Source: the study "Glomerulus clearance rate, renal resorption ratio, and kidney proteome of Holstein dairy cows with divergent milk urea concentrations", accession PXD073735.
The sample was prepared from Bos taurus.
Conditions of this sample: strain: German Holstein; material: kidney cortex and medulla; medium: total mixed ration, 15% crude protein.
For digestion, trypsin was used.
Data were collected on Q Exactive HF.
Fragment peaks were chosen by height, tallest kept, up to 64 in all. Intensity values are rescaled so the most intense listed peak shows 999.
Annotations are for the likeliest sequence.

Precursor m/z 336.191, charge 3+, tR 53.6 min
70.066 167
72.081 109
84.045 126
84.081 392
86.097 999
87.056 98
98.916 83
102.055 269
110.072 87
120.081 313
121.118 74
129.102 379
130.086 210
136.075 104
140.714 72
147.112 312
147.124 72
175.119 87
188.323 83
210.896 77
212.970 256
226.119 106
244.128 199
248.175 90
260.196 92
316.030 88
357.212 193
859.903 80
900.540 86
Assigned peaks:
| m/z | ion |
|---|---|
| 147.112 | y1 |
| 260.196 | y2 |
| 244.128 | b2 |
| 357.212 | b3 |
| 129.102 | y1-H2O |
| 130.086 | y1-NH3 |
| 226.119 | b2-H2O |
| 84.045 | E-H2O immonium |
| 84.081 | K-NH3 immonium |
| 86.097 | L/I immonium |
| 87.056 | N immonium |
| 102.055 | E immonium |
| 120.081 | F immonium |
Candidate sequences:
#1 KDLENFLK [95%]
Mods: none
Chemical formula: C46H75N11O14
Intensity explained: 70%
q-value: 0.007
Protein: Utrophin (UTRN, A0AAA9TJR2)
Stretches of unproven order: K1-D2, E4-F6